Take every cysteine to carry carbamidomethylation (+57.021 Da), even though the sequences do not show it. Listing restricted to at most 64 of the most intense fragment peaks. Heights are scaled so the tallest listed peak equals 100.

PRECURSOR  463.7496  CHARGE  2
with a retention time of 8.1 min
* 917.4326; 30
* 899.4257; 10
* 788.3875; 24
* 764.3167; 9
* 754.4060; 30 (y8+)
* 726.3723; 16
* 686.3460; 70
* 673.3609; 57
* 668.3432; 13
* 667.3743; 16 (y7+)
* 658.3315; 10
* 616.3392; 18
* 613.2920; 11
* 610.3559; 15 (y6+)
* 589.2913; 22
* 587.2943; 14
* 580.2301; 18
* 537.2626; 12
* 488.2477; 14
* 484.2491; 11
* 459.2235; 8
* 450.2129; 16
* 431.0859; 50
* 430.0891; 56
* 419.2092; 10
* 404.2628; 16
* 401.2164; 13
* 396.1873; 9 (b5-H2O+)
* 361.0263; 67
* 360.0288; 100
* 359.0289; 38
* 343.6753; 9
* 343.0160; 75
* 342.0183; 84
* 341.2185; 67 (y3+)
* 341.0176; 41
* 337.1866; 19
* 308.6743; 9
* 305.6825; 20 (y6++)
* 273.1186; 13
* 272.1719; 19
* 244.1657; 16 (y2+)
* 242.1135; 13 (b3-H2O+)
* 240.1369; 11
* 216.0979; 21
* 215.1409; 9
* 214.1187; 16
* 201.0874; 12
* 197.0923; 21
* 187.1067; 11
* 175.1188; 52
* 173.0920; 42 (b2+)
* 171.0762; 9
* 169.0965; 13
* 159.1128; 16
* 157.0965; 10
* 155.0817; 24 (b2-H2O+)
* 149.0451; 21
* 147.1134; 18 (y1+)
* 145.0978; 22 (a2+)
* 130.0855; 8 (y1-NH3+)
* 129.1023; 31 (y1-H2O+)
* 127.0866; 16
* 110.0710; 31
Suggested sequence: ATSGPATPPK
Chance of being right: 0.99
Other candidates: none close
Formula: C40H67N11O14; Monoisotopic mass: 925.4869 Da; Precursor error: -2.4 ppm; Bonds covered: 6 of 9; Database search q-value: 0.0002; Source protein: Chromosome 23 C6orf132 homolog (C23H6orf132, A0A3Q1LLX1); Protein positions: 779-788; Measured neutral mass: 925.485 Da

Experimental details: organism=Bos taurus. enzyme=trypsin. Acquisition: HCD on Q Exactive HF.